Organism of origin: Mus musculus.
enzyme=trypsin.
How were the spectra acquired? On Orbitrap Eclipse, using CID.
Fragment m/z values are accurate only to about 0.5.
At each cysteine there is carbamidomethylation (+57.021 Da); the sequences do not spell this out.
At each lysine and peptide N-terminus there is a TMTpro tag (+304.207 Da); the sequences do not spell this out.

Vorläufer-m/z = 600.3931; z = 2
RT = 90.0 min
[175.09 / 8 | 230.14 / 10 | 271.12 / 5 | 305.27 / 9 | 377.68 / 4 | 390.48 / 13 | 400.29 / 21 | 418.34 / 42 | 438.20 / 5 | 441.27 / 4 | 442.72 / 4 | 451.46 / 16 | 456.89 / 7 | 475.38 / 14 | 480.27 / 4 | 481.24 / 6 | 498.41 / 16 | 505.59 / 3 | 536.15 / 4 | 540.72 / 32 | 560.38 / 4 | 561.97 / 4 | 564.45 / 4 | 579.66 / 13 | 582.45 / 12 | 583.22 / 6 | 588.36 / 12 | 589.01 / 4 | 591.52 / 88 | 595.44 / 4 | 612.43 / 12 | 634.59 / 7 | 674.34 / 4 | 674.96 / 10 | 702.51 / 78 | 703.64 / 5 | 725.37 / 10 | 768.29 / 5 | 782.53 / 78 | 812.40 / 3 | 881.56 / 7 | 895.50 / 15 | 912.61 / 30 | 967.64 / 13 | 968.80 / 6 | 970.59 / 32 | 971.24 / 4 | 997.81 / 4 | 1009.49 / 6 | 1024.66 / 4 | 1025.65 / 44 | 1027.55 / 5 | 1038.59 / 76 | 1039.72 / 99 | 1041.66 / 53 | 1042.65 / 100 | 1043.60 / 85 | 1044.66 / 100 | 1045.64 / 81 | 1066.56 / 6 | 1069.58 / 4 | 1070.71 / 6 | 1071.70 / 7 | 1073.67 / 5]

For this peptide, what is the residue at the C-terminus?
Arginine, i.e. R.

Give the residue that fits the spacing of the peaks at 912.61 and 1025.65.
With a residue mass of 113.08, leucine or isoleucine (L/I) matches the gap of 113.04.

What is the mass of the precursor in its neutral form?
The m/z less the proton mass (1.00728), all multiplied by 2, is 1198.772 Da.

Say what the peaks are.
mz,ion
175.09,y1 +R
498.41,y4 +PLL
612.43,y5 +N
725.37,y6 +I
782.53,y7 +G
418.34,b1 +L
475.38,b2 +G
588.36,b3 +I
702.51,b4 +N
912.61,b6 +PL
1025.65,b7 +L
271.12,y2-NH3
595.44,y5-NH3
895.50,b6-NH3
390.48,a1
560.38,a3
997.81,a7
591.52,precursor-H2O^2
703.64,b4 isotope

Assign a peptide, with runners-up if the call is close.
1. LGINPLLR - 0.99